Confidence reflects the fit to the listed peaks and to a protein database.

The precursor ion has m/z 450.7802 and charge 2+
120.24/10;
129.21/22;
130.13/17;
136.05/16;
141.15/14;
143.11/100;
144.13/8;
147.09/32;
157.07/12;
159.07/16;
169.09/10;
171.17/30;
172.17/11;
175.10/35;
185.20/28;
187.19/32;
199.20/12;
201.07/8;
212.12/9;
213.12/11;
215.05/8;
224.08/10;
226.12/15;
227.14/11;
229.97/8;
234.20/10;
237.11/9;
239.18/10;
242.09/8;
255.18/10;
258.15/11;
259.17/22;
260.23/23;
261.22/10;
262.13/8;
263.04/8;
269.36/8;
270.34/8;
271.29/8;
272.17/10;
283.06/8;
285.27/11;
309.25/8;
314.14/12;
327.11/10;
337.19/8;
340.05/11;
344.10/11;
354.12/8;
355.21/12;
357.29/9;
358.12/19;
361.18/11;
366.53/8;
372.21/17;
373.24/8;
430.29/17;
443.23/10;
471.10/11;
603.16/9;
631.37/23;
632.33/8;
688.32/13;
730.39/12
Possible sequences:
#1 AVVSNGIIK - probable
PTMs: none | Formula: C40H73N11O12 | Precursor error: +2.0 ppm | Cleavages seen: 7 of 8 | Residues the ladder does not order: A1-V2
Interpreted peaks:
y1+	147.09
y2+	260.23
y3+	373.24
y4+	430.29
y6+	631.37
y7+	730.39
b2+	171.17
b4+	357.29
a2+	143.11
y6+ isotope	632.33

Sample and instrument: Sample species: Mus musculus. Source instrument: Orbitrap Fusion Lumos. Fragment tolerance: 0.5 m/z.